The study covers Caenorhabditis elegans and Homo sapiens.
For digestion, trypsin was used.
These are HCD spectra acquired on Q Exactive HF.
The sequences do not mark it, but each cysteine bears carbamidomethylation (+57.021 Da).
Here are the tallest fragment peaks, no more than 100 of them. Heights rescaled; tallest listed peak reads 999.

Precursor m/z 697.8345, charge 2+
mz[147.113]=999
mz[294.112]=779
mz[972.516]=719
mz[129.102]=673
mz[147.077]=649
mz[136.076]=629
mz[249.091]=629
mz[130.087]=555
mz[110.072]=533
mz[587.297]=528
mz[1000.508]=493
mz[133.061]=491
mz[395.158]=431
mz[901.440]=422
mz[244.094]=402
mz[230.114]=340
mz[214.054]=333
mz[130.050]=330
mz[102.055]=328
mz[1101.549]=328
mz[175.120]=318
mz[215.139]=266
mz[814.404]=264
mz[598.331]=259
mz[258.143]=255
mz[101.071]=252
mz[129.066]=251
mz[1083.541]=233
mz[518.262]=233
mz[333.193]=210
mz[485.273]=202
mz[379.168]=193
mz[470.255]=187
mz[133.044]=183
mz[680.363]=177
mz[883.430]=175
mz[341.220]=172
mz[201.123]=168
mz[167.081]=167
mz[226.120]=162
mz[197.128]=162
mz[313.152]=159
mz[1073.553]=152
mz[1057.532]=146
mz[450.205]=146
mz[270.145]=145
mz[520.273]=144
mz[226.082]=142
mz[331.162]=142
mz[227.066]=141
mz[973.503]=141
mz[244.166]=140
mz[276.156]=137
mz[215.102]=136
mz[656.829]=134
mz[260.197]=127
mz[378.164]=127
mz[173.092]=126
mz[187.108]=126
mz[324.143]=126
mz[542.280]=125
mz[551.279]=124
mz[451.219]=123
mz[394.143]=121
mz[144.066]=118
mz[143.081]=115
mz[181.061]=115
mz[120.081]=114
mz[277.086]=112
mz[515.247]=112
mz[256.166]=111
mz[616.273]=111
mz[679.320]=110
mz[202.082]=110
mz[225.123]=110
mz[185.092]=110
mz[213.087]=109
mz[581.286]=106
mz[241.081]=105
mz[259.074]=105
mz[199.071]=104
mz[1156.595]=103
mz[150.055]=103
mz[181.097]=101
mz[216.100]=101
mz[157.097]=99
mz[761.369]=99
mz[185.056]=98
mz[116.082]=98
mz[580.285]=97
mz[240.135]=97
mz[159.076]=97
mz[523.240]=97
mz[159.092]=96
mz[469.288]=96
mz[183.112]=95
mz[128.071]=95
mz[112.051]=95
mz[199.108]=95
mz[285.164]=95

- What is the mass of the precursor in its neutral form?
  The neutral mass is 1393.654 Da, from (m/z − 1.00728) × 2.

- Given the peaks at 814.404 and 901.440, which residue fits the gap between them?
  Observed difference: 87.036. Matching residue: serine (S). Residue mass: 87.032.

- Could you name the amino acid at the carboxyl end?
  Glutamine, Q.

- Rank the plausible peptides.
  1. RQLAESESVTM[Oxidation]Q, probability 99%

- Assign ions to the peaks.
  147.077: y1 +Q
294.112: y2 +M[Oxidation]
395.158: y3 +T
285.164: b2 +RQ
469.288: b4 +LA
598.331: b5 +E
814.404: b7 +SE
901.440: b8 +S
451.219: b8++
1000.508: b9 +V
1101.549: b10 +T
551.279: b10++
129.066: y1-H2O
130.050: y1-NH3
230.114: y2-CH4SO
277.086: y2-NH3
331.162: y3-CH4SO
883.430: b8-H2O
1083.541: b10-H2O
542.280: b10-H2O++
972.516: a9
1073.553: a10
101.071: imm(Q)
102.055: imm(E)

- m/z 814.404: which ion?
  Ion b7 is the peak at m/z 814.404: the first 7 residues (RQLAESE), charge 1+.

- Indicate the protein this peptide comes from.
  Paramyosin (unc-15, P10567, Caenorhabditis elegans), residues 808 to 819.

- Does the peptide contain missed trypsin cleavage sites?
  1, after R1.